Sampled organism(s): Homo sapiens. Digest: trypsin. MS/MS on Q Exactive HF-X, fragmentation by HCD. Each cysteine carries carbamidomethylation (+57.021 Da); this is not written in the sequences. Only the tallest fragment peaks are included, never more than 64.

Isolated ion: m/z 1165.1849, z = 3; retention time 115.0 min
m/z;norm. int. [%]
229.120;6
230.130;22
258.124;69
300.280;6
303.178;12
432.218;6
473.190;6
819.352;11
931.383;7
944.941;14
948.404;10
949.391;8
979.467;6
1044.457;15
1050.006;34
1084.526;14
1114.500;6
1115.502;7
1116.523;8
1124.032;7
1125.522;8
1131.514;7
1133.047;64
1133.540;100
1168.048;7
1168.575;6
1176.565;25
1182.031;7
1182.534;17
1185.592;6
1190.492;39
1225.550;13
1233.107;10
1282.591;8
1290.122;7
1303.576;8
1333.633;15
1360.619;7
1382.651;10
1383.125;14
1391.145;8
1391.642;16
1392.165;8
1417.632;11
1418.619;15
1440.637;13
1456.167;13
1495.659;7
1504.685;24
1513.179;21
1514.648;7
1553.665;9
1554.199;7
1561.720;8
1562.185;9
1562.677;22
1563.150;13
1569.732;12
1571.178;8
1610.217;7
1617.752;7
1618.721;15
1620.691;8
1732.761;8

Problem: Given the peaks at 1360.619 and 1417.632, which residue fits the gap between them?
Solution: The spacing comes out at 57.013. That corresponds to glycine (G), residue mass 57.021.

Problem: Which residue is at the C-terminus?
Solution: Arginine (R)

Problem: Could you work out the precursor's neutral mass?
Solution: Neutral mass: 3492.533 Da; formula: (m/z − 1.00728) × 3.

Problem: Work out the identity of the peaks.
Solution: y2 303.178; y3 432.218; y6 819.352; y7 948.404; y10 1190.492; y11 1303.576; y12 1360.619; y13 1417.632; y15 1617.752; y16 1732.761; y17^2 944.941; y19^2 1050.006; y21^2 1182.031; y22^2 1225.550; y25^2 1382.651; y27^2 1504.685; y28^2 1562.185; y29^2 1618.721; b2 258.124; b8 931.383; b9 1044.457; b10 1131.514; y20-98^2 1084.526; y21-98^2 1133.047; y22-98^2 1176.565; y23-98^2 1233.107; y24-98^2 1290.122; y25-98^2 1333.633; y26-98^2 1391.145; y27-18^2 1495.659; y28-98^2 1513.179; y28-17^2 1553.665; y29-98^2 1569.732; y29-17^2 1610.217; a2 230.130; int LD 229.120; int LDED 473.190; y21-98^2 13C 1133.540; y21^2 13C 1182.534; y26-98^2 13C 1391.642; y28^2 13C 1562.677

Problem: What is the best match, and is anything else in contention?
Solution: AWLDEDSNLSPS[+79.9663]PLRDLSGGLGGQEEEEEQR
Estimated probability: 0.99

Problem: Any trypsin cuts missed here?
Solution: missed=1; after R15.

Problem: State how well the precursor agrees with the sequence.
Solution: +0.3 ppm, based on a calculated m/z of 1165.1846.